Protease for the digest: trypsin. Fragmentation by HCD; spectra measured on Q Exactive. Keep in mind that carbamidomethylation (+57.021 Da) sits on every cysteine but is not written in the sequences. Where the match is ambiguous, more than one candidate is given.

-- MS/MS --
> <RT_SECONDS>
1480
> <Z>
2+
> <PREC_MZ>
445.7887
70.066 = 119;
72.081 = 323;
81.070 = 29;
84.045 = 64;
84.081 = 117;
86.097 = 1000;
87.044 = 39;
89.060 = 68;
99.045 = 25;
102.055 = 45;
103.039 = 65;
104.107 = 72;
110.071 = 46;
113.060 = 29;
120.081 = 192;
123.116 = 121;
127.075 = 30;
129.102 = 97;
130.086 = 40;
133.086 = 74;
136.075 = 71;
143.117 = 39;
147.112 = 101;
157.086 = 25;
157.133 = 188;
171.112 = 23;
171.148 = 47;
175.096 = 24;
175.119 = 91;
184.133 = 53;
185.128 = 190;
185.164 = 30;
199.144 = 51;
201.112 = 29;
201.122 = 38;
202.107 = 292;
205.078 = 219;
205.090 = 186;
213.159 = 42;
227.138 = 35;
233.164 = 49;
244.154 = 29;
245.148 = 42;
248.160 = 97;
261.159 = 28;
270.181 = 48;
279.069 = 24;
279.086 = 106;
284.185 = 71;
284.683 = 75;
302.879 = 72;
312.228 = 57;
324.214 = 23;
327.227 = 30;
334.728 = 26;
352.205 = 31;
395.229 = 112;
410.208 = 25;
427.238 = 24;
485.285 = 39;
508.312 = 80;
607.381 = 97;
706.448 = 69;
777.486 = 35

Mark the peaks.
  147.112 y1 +K
  248.160 y2 +T
  395.229 y3 +F
  508.312 y4 +L
  607.381 y5 +V
  706.448 y6 +V
  777.486 y7 +A
  185.128 b2 +LA
  129.102 y1-H2O
  130.086 y1-NH3
  157.133 a2
  143.117 int. AV-CO
  171.112 int. AV
  171.148 int. VV-CO
  185.164 int. VL-CO
  199.144 int. VV
  213.159 int. VL
  233.164 int. LF-CO
  261.159 int. LF
  270.181 int. AVV
  312.228 int. VVL
  72.081 imm(V)
  84.081 imm(K-NH3)
  86.097 imm(L/I)
  120.081 imm(F)

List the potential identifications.
LAVVLFTK
Confidence: 0.99

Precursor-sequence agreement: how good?
Computed m/z 445.7891, giving -0.9 ppm error.

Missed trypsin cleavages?
None.

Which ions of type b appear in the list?
b2.

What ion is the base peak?
The peak at m/z 86.097 comes from imm(L/I), that is, the immonium ion of leucine or isoleucine.